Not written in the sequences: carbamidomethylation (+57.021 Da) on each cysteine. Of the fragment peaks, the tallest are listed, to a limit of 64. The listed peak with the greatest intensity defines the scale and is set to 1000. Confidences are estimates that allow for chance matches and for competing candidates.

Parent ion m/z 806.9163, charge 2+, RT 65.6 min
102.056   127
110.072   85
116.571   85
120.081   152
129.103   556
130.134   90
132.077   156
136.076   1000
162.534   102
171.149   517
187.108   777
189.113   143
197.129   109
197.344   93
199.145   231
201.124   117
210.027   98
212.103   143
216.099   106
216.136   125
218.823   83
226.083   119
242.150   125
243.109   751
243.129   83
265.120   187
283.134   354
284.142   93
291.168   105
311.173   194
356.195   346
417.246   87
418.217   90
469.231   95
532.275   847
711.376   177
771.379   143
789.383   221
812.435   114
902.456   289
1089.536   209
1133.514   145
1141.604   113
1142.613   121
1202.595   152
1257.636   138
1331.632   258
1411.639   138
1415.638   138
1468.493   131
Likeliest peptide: NQLQNILEQPGSSGK
Confidence: highly likely, 90%
Modified residues: none
Error: -2.2 ppm
Bonds covered: 6 of 14
Protein: Kinesin motor domain-containing protein (AXG93_2490s1000, A0A176W768)
Protein positions: 1164-1178
Species: Marchantia polymorpha
Order taken from the database: N1-Q2, Q4-I6, E8-Q9, P10-S12, S13-K15
Interpreted peaks:
291.168: y3
532.275: y6
789.383: y8
902.456: y9
1257.636: y12
243.109: b2
356.195: b3
711.376: b6
129.103: y1-H2O
187.108: y2-NH3
226.083: b2-NH3
102.056: immonium E

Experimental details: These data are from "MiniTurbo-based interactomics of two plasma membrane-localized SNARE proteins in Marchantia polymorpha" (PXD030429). Sampled organism(s): Marchantia polymorpha. The protease here was trypsin. The peptide ions were fragmented by HCD; the mass spectrometer was Q Exactive.